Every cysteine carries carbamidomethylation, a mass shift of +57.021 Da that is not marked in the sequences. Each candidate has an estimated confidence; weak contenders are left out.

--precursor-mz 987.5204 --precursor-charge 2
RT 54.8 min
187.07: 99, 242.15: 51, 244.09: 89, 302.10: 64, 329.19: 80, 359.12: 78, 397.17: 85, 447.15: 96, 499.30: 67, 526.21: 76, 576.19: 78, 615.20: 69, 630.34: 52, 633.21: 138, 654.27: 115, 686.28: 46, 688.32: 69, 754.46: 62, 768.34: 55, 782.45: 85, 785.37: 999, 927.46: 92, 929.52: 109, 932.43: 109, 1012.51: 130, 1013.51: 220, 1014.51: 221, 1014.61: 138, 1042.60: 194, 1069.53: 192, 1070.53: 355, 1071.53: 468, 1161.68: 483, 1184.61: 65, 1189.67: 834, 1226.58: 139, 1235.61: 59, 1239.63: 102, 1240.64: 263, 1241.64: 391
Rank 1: RTVAAPSVFIFPPSDEQL, probability 0.90
Mods: none
Elemental formula: C91H140N22O27
Precursor mass error: +0.2 ppm
Share of listed intensity explained: 50%
Backbone bonds with an ion: 6 of 17
Protein's organism: Homo sapiens
Observed mass: 1973.026 Da
Order taken from the database: R1-A5, P6-V8, P13-L18
Marked peaks: y2-H2O 242.15; internal PPSD 397.17; b5 499.30; internal PPSDE 526.21; internal PPSDEQ 654.27; y6 688.32; a8 754.46; y7-NH3 768.34; b8 782.45; y7 785.37; b9 929.52; y8 932.43; a10 1014.61; b10 1042.60; a11 1161.68; b11 1189.67

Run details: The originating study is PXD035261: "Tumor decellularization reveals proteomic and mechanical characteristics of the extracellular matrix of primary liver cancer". The sample was sourced from Homo sapiens. Protein cleavage by trypsin. Setup: Orbitrap Fusion Lumos, HCD.